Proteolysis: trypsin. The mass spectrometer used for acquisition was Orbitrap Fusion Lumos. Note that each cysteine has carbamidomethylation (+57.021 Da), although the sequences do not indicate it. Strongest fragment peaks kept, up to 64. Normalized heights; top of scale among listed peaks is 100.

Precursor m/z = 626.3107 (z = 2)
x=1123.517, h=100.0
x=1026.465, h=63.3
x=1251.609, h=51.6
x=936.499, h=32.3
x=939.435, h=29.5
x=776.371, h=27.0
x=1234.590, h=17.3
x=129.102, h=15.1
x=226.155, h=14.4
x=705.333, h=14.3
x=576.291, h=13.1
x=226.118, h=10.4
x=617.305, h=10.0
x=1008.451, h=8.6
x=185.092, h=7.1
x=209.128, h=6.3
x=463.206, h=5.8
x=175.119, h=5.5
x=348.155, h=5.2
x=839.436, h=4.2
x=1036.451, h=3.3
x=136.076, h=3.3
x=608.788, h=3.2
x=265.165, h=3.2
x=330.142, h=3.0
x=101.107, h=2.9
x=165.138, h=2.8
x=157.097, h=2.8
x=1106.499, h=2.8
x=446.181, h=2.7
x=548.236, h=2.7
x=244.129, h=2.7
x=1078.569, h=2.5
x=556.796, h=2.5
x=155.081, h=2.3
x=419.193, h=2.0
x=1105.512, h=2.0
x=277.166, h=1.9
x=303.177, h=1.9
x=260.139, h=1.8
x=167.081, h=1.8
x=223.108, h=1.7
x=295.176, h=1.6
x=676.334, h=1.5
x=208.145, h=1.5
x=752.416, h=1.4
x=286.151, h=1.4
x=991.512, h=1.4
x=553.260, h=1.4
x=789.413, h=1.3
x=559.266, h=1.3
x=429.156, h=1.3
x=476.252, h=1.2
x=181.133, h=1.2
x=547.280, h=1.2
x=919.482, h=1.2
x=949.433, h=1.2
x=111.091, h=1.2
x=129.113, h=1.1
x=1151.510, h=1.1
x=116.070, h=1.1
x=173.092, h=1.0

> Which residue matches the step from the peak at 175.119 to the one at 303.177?
The distance between the peaks is 128.058, which fits the residue mass of glutamine (Q), 128.059.

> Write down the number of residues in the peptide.
A total of 10 residues.

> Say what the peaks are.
{"175.119": "y(1)", "303.177": "y(2)", "463.206": "y(3)", "576.291": "y(4)", "705.333": "y(5)", "776.371": "y(6)", "939.435": "y(7)", "1026.465": "y(8)", "1123.517": "y(9)", "226.155": "b(2)", "476.252": "b(4)", "676.334": "b(6)", "789.413": "b(7)", "286.151": "y(2)-NH3", "446.181": "y(3)-NH3", "559.266": "y(4)-NH3", "1008.451": "y(8)-H2O", "1105.512": "y(9)-H2O", "1106.499": "y(9)-NH3", "553.260": "y(9)-H2O 2+", "208.145": "b(2)-H2O", "209.128": "b(2)-NH3", "295.176": "b(3)-H2O", "101.107": "a(1)", "617.305": "precursor-H2O 2+", "1251.609": "precursor", "157.097": "PS-CO internal", "167.081": "PS-H2O internal", "185.092": "PS internal", "330.142": "PSY-H2O internal", "348.155": "PSY internal", "419.193": "PSYA internal", "548.236": "PSYAE internal", "129.113": "immonium R", "136.076": "immonium Y"}

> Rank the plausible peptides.
KPSYAEICQR
How sure: 0.99

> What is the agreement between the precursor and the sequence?
Expected m/z 626.3112; deviation -0.7 ppm.

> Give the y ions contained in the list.
y1, y2, y3, y4, y5, y6, y7, y8 and y9.